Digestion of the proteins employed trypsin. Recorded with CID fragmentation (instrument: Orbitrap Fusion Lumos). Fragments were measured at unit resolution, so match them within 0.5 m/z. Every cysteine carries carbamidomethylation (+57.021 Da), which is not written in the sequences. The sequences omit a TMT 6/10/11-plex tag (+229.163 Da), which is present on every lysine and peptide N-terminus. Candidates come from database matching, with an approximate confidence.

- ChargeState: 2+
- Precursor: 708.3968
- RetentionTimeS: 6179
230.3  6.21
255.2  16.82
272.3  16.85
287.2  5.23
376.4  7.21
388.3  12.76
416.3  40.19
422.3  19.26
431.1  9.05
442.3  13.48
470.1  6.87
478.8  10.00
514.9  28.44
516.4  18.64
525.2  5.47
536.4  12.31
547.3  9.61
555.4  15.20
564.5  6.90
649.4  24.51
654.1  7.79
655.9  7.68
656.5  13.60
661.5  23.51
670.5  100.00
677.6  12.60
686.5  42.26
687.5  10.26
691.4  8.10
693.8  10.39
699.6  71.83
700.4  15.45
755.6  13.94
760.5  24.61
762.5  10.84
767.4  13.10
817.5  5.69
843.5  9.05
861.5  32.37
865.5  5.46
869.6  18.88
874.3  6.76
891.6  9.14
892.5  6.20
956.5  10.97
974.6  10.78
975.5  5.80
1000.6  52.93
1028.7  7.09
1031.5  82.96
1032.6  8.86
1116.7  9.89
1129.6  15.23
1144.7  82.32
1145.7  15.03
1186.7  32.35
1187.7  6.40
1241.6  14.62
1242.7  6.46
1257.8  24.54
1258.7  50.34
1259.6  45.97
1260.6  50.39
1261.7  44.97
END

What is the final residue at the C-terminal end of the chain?
That is arginine (R).

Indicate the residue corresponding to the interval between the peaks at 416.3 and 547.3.
Delta = 131.0; match: methionine (M) (residue mass 131.0).

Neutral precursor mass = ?
1414.779 Da = 2 × (m/z − 1.00728).

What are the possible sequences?
* GEMNVTLGIPR: 0.99

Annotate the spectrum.
272.3	y2
442.3	y4
555.4	y5
656.5	y6
755.6	y7
869.6	y8
1000.6	y9
1129.6	y10
287.2	b1
416.3	b2
547.3	b3
661.5	b4
760.5	b5
861.5	b6
974.6	b7
1031.5	b8
1144.7	b9
1241.6	b10
255.2	y2-NH3
843.5	b6-H2O
956.5	b7-H2O
388.3	a2
699.6	precursor-H2O++
975.5	b7 M+1
1032.6	b8 M+1
1145.7	b9 M+1
1242.7	b10 M+1

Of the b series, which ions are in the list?
b1, b2, b3, b4, b5, b6, b7, b8, b9 and b10.